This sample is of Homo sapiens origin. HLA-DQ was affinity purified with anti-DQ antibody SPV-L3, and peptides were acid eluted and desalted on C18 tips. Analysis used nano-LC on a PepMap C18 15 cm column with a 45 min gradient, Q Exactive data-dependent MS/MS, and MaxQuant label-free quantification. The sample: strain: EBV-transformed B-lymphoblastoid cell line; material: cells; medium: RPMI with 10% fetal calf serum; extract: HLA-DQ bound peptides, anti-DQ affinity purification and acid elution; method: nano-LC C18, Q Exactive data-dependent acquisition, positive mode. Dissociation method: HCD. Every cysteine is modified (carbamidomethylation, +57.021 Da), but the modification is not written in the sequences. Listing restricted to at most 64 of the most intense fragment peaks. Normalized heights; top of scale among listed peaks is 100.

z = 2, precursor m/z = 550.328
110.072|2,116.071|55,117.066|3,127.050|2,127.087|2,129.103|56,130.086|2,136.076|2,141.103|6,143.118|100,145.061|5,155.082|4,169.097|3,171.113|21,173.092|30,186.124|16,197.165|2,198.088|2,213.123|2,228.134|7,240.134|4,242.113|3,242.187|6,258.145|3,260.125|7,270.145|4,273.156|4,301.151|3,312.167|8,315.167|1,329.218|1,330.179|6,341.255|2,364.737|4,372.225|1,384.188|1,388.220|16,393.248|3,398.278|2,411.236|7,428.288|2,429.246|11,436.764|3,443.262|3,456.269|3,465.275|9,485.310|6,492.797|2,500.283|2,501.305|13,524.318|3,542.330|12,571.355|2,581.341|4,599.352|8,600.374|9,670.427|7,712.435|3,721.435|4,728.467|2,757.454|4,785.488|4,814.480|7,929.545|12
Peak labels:
y1	116.071
y2	173.092
y3	260.125
y4	388.220
y5	501.305
y6	600.374
y7	728.467
y7 2+	364.737
y8	785.488
y8 2+	393.248
y9 2+	436.764
y10	929.545
y10 2+	465.275
b2	171.113
b3	228.134
b4	315.167
b6	500.283
b7	599.352
b8	712.435
b11 2+	492.797
y2-H2O	155.082
y3-H2O	242.113
y10-H2O 2+	456.269
b7-H2O	581.341
a2	143.118
a7	571.355
internal GS-CO	117.066
internal GS-H2O	127.050
internal GS	145.061
internal GK	186.124
internal IGS-H2O	240.134
internal LK	242.187
internal IGS	258.145
internal SGK	273.156
internal LKS	329.218
internal GSGK	330.179
internal KVL	341.255
internal SGKV	372.225
internal GKVL	398.278
internal VLKS	428.288
Top hit: GIGSGKVLKSGP
Confidence: 99%
Could also be: nothing close
Elemental formula: C48H86N14O15 | Calculated monoisotopic mass: 1098.6397 Da | Taxon: Homo sapiens